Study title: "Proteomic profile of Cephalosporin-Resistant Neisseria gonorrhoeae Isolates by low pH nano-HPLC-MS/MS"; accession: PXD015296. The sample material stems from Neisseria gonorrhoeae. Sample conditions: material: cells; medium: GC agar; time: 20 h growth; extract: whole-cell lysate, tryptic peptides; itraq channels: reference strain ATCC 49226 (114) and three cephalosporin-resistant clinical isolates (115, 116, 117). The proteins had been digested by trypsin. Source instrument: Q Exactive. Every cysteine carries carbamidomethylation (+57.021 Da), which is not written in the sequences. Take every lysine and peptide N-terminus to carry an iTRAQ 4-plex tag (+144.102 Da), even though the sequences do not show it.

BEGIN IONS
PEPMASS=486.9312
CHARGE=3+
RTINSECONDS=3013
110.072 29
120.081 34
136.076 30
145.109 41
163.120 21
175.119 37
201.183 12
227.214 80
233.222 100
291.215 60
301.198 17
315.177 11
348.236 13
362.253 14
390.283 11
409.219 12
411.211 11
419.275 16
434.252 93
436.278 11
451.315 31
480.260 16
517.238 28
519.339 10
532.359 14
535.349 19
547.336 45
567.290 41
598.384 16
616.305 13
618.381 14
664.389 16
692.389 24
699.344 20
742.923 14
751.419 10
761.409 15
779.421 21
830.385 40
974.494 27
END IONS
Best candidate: RYVESLSAYAR
Posterior probability: 99%
Lower-ranked matches: none found
Matched intensity: 27%; Bonds covered: 6 of 10; Neutral mass: 1457.772 Da; Residues the ladder does not order: R1-E4, Y9-A10
Identified fragments:
  175.119 y1
  409.219 y3
  480.260 y4
  567.290 y5
  692.389 b4
  779.421 b5
  761.409 b5-18
  436.278 a2
  535.349 a3
  664.389 a4
  751.419 a5
  136.076 Imm-Y
  145.109 tag ion